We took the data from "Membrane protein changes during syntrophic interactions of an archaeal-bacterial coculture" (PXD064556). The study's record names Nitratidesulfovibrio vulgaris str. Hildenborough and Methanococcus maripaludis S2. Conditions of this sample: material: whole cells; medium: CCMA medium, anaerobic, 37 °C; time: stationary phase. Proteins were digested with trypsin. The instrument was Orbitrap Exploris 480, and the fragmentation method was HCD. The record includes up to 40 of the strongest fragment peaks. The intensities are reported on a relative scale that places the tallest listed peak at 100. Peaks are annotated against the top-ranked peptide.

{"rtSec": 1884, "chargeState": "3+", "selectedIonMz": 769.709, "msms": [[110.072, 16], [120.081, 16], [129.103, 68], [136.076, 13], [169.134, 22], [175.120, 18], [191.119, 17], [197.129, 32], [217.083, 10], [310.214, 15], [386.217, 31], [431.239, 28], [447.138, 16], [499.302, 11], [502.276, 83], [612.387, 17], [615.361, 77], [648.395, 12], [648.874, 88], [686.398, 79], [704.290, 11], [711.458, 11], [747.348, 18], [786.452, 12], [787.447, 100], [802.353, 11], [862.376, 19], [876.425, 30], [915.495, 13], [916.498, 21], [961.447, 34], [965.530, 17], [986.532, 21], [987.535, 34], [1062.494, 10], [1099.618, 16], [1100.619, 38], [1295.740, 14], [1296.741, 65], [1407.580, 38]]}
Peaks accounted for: y1 +R 175.12, y3 +QQ 431.24, y4 +A 502.28, y5 +L 615.36, y6 +A 686.40, y7 +T 787.45, b6 747.35, b7 +D 862.38, b8 +V 961.45, b9 +T 1062.49, b12 +DDD 1407.58, b12++ 704.29, b14-H2O++ 802.35, a2 191.12, internal TD 217.08, internal TDDD 447.14, immonium H 110.07, immonium F 120.08, immonium Y 136.08
Assignment: AFYEHVDVTDDDLTALAQQR
P(correct): 0.99
Modified residues: none | Monoisotopic mass: 2306.0815 Da | Share of listed intensity explained: 51% | Bond coverage: 11 of 19 | Organism: Nitratidesulfovibrio vulgaris | Order not shown by the fragments: A1-V6
Probable second peptide in the scan: KIPVLAEAQEVIAR (2+, m/z 768.96): y7 786.45, y8 915.50, y9 986.53, y10 1099.62, y12 1295.74